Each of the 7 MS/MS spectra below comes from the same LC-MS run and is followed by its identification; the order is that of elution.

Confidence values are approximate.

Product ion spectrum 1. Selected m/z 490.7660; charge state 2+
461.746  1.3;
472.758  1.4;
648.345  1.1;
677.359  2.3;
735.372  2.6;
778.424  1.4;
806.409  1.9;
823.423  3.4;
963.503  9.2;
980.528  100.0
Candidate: RFGVTSSAR
Match confidence: 90%
Modifications: none; Chemical formula: C41H69N15O13; Precursor error: -2.5 ppm; Backbone bonds with an ion: 4 of 8; Measured neutral mass: 979.517 Da
Annotation:
461.746  1.3 <n/a>;
472.758  1.4 <n/a>;
648.345  1.1 <b6>;
677.359  2.3 <y7>;
735.372  2.6 <b7>;
778.424  1.4 <a8>;
806.409  1.9 <b8>;
823.423  3.4 <n/a>;
963.503  9.2 <n/a>;
980.528  100.0 <prec>

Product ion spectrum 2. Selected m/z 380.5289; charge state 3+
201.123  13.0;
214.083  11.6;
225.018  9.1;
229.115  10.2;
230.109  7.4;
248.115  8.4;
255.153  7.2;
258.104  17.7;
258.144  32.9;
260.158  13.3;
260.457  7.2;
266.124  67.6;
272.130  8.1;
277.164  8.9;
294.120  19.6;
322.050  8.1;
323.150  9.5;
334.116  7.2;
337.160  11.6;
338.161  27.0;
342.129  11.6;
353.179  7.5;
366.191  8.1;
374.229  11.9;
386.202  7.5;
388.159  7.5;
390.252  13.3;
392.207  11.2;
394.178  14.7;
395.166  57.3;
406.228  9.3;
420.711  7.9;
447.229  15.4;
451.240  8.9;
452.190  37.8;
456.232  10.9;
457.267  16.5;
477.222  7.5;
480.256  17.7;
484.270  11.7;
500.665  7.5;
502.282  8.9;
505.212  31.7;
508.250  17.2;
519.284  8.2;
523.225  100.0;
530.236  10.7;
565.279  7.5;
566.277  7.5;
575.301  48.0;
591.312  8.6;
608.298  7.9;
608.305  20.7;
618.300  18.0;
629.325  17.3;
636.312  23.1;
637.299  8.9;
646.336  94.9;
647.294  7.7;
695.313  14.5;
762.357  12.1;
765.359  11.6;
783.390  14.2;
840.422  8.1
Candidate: DIAGHAGEIEK
Match confidence: 99%
Modifications: none; Chemical formula: C48H78N14O18; Precursor error: +2.6 ppm; Backbone bonds with an ion: 5 of 10; Measured neutral mass: 1138.565 Da
Annotation:
201.123  13.0 <a2>;
214.083  11.6 <n/a>;
225.018  9.1 <n/a>;
229.115  10.2 <b2>;
230.109  7.4 <n/a>;
248.115  8.4 <n/a>;
255.153  7.2 <n/a>;
258.104  17.7 <n/a>;
258.144  32.9 <y2-H2O>;
260.158  13.3 <n/a>;
260.457  7.2 <n/a>;
266.124  67.6 <AGH internal>;
272.130  8.1 <n/a>;
277.164  8.9 <n/a>;
294.120  19.6 <n/a>;
322.050  8.1 <n/a>;
323.150  9.5 <n/a>;
334.116  7.2 <n/a>;
337.160  11.6 <AGHA internal>;
338.161  27.0 <n/a>;
342.129  11.6 <n/a>;
353.179  7.5 <n/a>;
366.191  8.1 <n/a>;
374.229  11.9 <n/a>;
386.202  7.5 <n/a>;
388.159  7.5 <n/a>;
390.252  13.3 <n/a>;
392.207  11.2 <y7^2>;
394.178  14.7 <n/a>;
395.166  57.3 <HAGE internal>;
406.228  9.3 <n/a>;
420.711  7.9 <y8^2>;
447.229  15.4 <y9-H2O^2>;
451.240  8.9 <n/a>;
452.190  37.8 <n/a>;
456.232  10.9 <y9^2>;
457.267  16.5 <n/a>;
477.222  7.5 <n/a>;
480.256  17.7 <n/a>;
484.270  11.7 <n/a>;
500.665  7.5 <n/a>;
502.282  8.9 <n/a>;
505.212  31.7 <n/a>;
508.250  17.2 <n/a>;
519.284  8.2 <n/a>;
523.225  100.0 <n/a>;
530.236  10.7 <n/a>;
565.279  7.5 <b6>;
566.277  7.5 <n/a>;
575.301  48.0 <y5>;
591.312  8.6 <n/a>;
608.298  7.9 <n/a>;
608.305  20.7 <n/a>;
618.300  18.0 <n/a>;
629.325  17.3 <y6-NH3>;
636.312  23.1 <n/a>;
637.299  8.9 <n/a>;
646.336  94.9 <y6>;
647.294  7.7 <n/a>;
695.313  14.5 <n/a>;
762.357  12.1 <n/a>;
765.359  11.6 <n/a>;
783.390  14.2 <y7>;
840.422  8.1 <y8>

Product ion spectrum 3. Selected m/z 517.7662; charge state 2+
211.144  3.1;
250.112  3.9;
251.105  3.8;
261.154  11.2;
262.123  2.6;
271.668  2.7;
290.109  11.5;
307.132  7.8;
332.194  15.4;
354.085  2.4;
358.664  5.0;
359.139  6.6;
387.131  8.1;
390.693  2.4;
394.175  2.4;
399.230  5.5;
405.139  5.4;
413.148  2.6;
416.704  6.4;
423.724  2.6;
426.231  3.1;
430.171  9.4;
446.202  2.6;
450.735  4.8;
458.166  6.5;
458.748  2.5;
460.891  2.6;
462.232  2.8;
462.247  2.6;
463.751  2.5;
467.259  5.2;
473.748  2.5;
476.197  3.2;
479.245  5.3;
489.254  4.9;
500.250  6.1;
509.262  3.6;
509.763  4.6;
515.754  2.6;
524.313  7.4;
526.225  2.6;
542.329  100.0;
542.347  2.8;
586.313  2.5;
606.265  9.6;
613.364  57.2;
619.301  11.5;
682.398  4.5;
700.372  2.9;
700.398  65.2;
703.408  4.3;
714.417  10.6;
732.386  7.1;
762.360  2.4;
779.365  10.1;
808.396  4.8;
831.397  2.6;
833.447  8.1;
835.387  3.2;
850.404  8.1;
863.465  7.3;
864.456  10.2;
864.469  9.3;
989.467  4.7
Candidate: GNYSAPLAGGK
Match confidence: 99%
Modifications: none; Chemical formula: C45H71N13O15; Precursor error: -1.4 ppm; Backbone bonds with an ion: 8 of 10; Measured neutral mass: 1033.518 Da
Annotation:
211.144  3.1 <PL internal>;
250.112  3.9 <n/a>;
251.105  3.8 <n/a>;
261.154  11.2 <y3>;
262.123  2.6 <n/a>;
271.668  2.7 <y6^2>;
290.109  11.5 <n/a>;
307.132  7.8 <n/a>;
332.194  15.4 <y4>;
354.085  2.4 <n/a>;
358.664  5.0 <n/a>;
359.139  6.6 <n/a>;
387.131  8.1 <n/a>;
390.693  2.4 <n/a>;
394.175  2.4 <n/a>;
399.230  5.5 <n/a>;
405.139  5.4 <b4-NH3>;
413.148  2.6 <n/a>;
416.704  6.4 <n/a>;
423.724  2.6 <y9-NH3^2>;
426.231  3.1 <n/a>;
430.171  9.4 <n/a>;
446.202  2.6 <n/a>;
450.735  4.8 <n/a>;
458.166  6.5 <n/a>;
458.748  2.5 <n/a>;
460.891  2.6 <n/a>;
462.232  2.8 <n/a>;
462.247  2.6 <n/a>;
463.751  2.5 <n/a>;
467.259  5.2 <n/a>;
473.748  2.5 <n/a>;
476.197  3.2 <n/a>;
479.245  5.3 <n/a>;
489.254  4.9 <y10^2>;
500.250  6.1 <n/a>;
509.262  3.6 <prec-NH3^2>;
509.763  4.6 <prec-NH3^2 iso1>;
515.754  2.6 <n/a>;
524.313  7.4 <n/a>;
526.225  2.6 <n/a>;
542.329  100.0 <y6>;
542.347  2.8 <n/a>;
586.313  2.5 <n/a>;
606.265  9.6 <n/a>;
613.364  57.2 <y7>;
619.301  11.5 <n/a>;
682.398  4.5 <y8-H2O>;
700.372  2.9 <n/a>;
700.398  65.2 <y8>;
703.408  4.3 <n/a>;
714.417  10.6 <n/a>;
732.386  7.1 <n/a>;
762.360  2.4 <n/a>;
779.365  10.1 <n/a>;
808.396  4.8 <n/a>;
831.397  2.6 <b9>;
833.447  8.1 <n/a>;
835.387  3.2 <n/a>;
850.404  8.1 <n/a>;
863.465  7.3 <y9>;
864.456  10.2 <n/a>;
864.469  9.3 <n/a>;
989.467  4.7 <n/a>

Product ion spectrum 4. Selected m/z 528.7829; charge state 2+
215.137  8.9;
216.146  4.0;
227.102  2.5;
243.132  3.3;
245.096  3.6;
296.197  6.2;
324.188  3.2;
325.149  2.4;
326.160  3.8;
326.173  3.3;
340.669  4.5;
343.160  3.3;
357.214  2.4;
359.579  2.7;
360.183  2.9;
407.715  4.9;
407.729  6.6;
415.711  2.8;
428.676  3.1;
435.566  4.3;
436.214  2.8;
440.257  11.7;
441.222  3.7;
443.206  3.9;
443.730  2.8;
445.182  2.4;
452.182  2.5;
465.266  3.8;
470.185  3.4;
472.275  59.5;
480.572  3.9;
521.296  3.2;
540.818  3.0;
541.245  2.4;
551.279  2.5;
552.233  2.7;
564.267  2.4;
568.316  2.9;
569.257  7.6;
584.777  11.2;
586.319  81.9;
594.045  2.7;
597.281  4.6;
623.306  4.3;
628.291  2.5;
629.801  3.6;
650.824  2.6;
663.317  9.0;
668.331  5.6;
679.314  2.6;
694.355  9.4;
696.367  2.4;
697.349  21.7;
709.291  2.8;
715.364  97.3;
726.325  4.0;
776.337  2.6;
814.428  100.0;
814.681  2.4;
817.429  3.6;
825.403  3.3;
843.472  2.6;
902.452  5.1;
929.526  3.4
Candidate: EIVENPEVK
Match confidence: 99%
Modifications: none; Chemical formula: C46H77N11O17; Precursor error: +1.3 ppm; Backbone bonds with an ion: 4 of 8; Measured neutral mass: 1055.551 Da
Annotation:
215.137  8.9 <a2>;
216.146  4.0 <n/a>;
227.102  2.5 <PE internal>;
243.132  3.3 <b2>;
245.096  3.6 <n/a>;
296.197  6.2 <n/a>;
324.188  3.2 <b3-H2O>;
325.149  2.4 <VEN-H2O internal>;
326.160  3.8 <n/a>;
326.173  3.3 <n/a>;
340.669  4.5 <n/a>;
343.160  3.3 <VEN internal>;
357.214  2.4 <y3-H2O>;
359.579  2.7 <n/a>;
360.183  2.9 <n/a>;
407.715  4.9 <y7^2>;
407.729  6.6 <n/a>;
415.711  2.8 <n/a>;
428.676  3.1 <n/a>;
435.566  4.3 <n/a>;
436.214  2.8 <n/a>;
440.257  11.7 <n/a>;
441.222  3.7 <n/a>;
443.206  3.9 <n/a>;
443.730  2.8 <n/a>;
445.182  2.4 <n/a>;
452.182  2.5 <n/a>;
465.266  3.8 <n/a>;
470.185  3.4 <ENPE internal>;
472.275  59.5 <y4>;
480.572  3.9 <n/a>;
521.296  3.2 <n/a>;
540.818  3.0 <n/a>;
541.245  2.4 <n/a>;
551.279  2.5 <n/a>;
552.233  2.7 <n/a>;
564.267  2.4 <n/a>;
568.316  2.9 <y5-H2O>;
569.257  7.6 <n/a>;
584.777  11.2 <n/a>;
586.319  81.9 <y5>;
594.045  2.7 <n/a>;
597.281  4.6 <n/a>;
623.306  4.3 <n/a>;
628.291  2.5 <n/a>;
629.801  3.6 <n/a>;
650.824  2.6 <n/a>;
663.317  9.0 <n/a>;
668.331  5.6 <n/a>;
679.314  2.6 <n/a>;
694.355  9.4 <n/a>;
696.367  2.4 <n/a>;
697.349  21.7 <y6-H2O>;
709.291  2.8 <n/a>;
715.364  97.3 <y6>;
726.325  4.0 <n/a>;
776.337  2.6 <n/a>;
814.428  100.0 <y7>;
814.681  2.4 <n/a>;
817.429  3.6 <n/a>;
825.403  3.3 <n/a>;
843.472  2.6 <n/a>;
902.452  5.1 <n/a>;
929.526  3.4 <n/a>

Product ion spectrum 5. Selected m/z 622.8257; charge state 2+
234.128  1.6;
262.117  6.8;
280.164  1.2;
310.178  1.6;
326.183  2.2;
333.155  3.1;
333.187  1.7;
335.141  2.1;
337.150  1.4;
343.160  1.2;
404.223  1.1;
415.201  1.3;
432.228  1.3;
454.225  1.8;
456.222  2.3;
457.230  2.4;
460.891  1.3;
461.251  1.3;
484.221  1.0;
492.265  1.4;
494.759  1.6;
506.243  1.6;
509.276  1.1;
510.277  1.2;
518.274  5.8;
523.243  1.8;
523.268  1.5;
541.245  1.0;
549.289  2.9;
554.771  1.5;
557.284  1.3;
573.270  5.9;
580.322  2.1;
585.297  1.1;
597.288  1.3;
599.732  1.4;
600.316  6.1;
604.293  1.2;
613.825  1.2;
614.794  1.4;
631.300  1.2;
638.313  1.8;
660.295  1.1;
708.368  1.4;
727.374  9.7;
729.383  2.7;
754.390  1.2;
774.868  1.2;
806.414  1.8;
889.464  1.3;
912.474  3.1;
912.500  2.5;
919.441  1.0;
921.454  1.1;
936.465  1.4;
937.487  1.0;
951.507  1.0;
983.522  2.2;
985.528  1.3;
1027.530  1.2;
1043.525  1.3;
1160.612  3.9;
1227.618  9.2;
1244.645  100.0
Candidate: LAFFTFNGTAR
Match confidence: 90%
Modifications: none; Chemical formula: C59H85N15O15; Precursor error: +1.5 ppm; Backbone bonds with an ion: 4 of 10; Measured neutral mass: 1243.637 Da
Annotation:
234.128  1.6 <n/a>;
262.117  6.8 <n/a>;
280.164  1.2 <n/a>;
310.178  1.6 <n/a>;
326.183  2.2 <n/a>;
333.155  3.1 <n/a>;
333.187  1.7 <n/a>;
335.141  2.1 <n/a>;
337.150  1.4 <n/a>;
343.160  1.2 <n/a>;
404.223  1.1 <y4>;
415.201  1.3 <n/a>;
432.228  1.3 <n/a>;
454.225  1.8 <n/a>;
456.222  2.3 <n/a>;
457.230  2.4 <y8^2>;
460.891  1.3 <n/a>;
461.251  1.3 <b4-H2O>;
484.221  1.0 <n/a>;
492.265  1.4 <n/a>;
494.759  1.6 <n/a>;
506.243  1.6 <n/a>;
509.276  1.1 <n/a>;
510.277  1.2 <n/a>;
518.274  5.8 <y5>;
523.243  1.8 <n/a>;
523.268  1.5 <n/a>;
541.245  1.0 <n/a>;
549.289  2.9 <n/a>;
554.771  1.5 <n/a>;
557.284  1.3 <y10-H2O^2>;
573.270  5.9 <n/a>;
580.322  2.1 <b5>;
585.297  1.1 <n/a>;
597.288  1.3 <n/a>;
599.732  1.4 <n/a>;
600.316  6.1 <n/a>;
604.293  1.2 <n/a>;
613.825  1.2 <prec-H2O^2>;
614.794  1.4 <n/a>;
631.300  1.2 <n/a>;
638.313  1.8 <n/a>;
660.295  1.1 <n/a>;
708.368  1.4 <n/a>;
727.374  9.7 <b6>;
729.383  2.7 <n/a>;
754.390  1.2 <n/a>;
774.868  1.2 <n/a>;
806.414  1.8 <n/a>;
889.464  1.3 <n/a>;
912.474  3.1 <n/a>;
912.500  2.5 <n/a>;
919.441  1.0 <n/a>;
921.454  1.1 <n/a>;
936.465  1.4 <n/a>;
937.487  1.0 <n/a>;
951.507  1.0 <n/a>;
983.522  2.2 <n/a>;
985.528  1.3 <n/a>;
1027.530  1.2 <n/a>;
1043.525  1.3 <n/a>;
1160.612  3.9 <n/a>;
1227.618  9.2 <n/a>;
1244.645  100.0 <prec>

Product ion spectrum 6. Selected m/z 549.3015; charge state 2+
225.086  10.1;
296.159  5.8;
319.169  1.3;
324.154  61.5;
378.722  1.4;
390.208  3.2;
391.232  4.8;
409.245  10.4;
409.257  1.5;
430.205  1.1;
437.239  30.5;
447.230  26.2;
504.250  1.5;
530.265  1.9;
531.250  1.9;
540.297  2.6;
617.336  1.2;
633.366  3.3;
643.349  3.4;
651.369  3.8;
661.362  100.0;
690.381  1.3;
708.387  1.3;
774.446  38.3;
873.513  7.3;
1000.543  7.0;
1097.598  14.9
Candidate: [Gln->pyro-Glu]-QIALELTNGR
Match confidence: 90%
Modifications: cyclisation to pyroglutamate on the N-terminus; Chemical formula: C47H80N14O16; Precursor error: +0.7 ppm; Backbone bonds with an ion: 4 of 9; Measured neutral mass: 1096.588 Da
Annotation:
225.086  10.1 <n/a>;
296.159  5.8 <b3>;
319.169  1.3 <n/a>;
324.154  61.5 <n/a>;
378.722  1.4 <n/a>;
390.208  3.2 <n/a>;
391.232  4.8 <b4-H2O>;
409.245  10.4 <b4>;
409.257  1.5 <n/a>;
430.205  1.1 <y4-NH3>;
437.239  30.5 <y8^2>;
447.230  26.2 <y4>;
504.250  1.5 <n/a>;
530.265  1.9 <n/a>;
531.250  1.9 <n/a>;
540.297  2.6 <prec-H2O^2>;
617.336  1.2 <n/a>;
633.366  3.3 <b6-H2O>;
643.349  3.4 <n/a>;
651.369  3.8 <b6>;
661.362  100.0 <n/a>;
690.381  1.3 <n/a>;
708.387  1.3 <n/a>;
774.446  38.3 <n/a>;
873.513  7.3 <n/a>;
1000.543  7.0 <n/a>;
1097.598  14.9 <prec>

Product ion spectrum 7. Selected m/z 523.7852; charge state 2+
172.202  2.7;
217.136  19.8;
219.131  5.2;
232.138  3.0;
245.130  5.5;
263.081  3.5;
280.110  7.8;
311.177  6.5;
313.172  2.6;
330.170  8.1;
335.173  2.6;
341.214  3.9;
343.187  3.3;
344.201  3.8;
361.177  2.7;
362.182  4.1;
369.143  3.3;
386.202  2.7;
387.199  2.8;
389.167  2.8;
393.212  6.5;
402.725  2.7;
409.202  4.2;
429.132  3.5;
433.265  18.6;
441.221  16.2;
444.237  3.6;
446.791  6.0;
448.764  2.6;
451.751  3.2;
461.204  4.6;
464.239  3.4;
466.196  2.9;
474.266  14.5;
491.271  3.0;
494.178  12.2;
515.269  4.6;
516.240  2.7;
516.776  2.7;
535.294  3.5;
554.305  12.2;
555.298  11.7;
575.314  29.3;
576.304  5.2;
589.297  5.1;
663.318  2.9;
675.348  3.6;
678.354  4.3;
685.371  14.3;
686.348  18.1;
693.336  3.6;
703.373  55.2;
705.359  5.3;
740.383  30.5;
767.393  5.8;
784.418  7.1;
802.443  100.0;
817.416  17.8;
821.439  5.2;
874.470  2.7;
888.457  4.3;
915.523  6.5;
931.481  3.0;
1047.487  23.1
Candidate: MIVQTLEGR
Match confidence: 99%
Modifications: none; Chemical formula: C44H79N13O14S; Precursor error: -3.0 ppm; Backbone bonds with an ion: 7 of 8; Measured neutral mass: 1045.556 Da
Annotation:
172.202  2.7 <n/a>;
217.136  19.8 <a2>;
219.131  5.2 <n/a>;
232.138  3.0 <y2>;
245.130  5.5 <b2>;
263.081  3.5 <n/a>;
280.110  7.8 <n/a>;
311.177  6.5 <n/a>;
313.172  2.6 <n/a>;
330.170  8.1 <n/a>;
335.173  2.6 <n/a>;
341.214  3.9 <n/a>;
343.187  3.3 <y6-H2O^2>;
344.201  3.8 <b3>;
361.177  2.7 <y3>;
362.182  4.1 <n/a>;
369.143  3.3 <n/a>;
386.202  2.7 <n/a>;
387.199  2.8 <n/a>;
389.167  2.8 <n/a>;
393.212  6.5 <y7-NH3^2>;
402.725  2.7 <n/a>;
409.202  4.2 <n/a>;
429.132  3.5 <n/a>;
433.265  18.6 <n/a>;
441.221  16.2 <n/a>;
444.237  3.6 <n/a>;
446.791  6.0 <n/a>;
448.764  2.6 <n/a>;
451.751  3.2 <n/a>;
461.204  4.6 <n/a>;
464.239  3.4 <n/a>;
466.196  2.9 <n/a>;
474.266  14.5 <y4>;
491.271  3.0 <n/a>;
494.178  12.2 <n/a>;
515.269  4.6 <prec-NH3^2>;
516.240  2.7 <n/a>;
516.776  2.7 <n/a>;
535.294  3.5 <n/a>;
554.305  12.2 <n/a>;
555.298  11.7 <b5-H2O>;
575.314  29.3 <y5>;
576.304  5.2 <n/a>;
589.297  5.1 <n/a>;
663.318  2.9 <n/a>;
675.348  3.6 <n/a>;
678.354  4.3 <n/a>;
685.371  14.3 <y6-H2O>;
686.348  18.1 <y6-NH3>;
693.336  3.6 <n/a>;
703.373  55.2 <y6>;
705.359  5.3 <n/a>;
740.383  30.5 <n/a>;
767.393  5.8 <n/a>;
784.418  7.1 <y7-H2O>;
802.443  100.0 <y7>;
817.416  17.8 <n/a>;
821.439  5.2 <n/a>;
874.470  2.7 <n/a>;
888.457  4.3 <n/a>;
915.523  6.5 <y8>;
931.481  3.0 <n/a>;
1047.487  23.1 <n/a>

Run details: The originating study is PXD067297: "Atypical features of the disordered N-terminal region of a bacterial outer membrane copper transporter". The sample was taken from Caulobacter vibrioides NA1000. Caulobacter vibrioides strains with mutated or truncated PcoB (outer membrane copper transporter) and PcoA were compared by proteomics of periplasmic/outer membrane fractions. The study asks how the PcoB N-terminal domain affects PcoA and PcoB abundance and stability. The sample: strain: NA1000; medium: PYE. Proteins were digested with trypsin. Instrument | timsTOF Pro.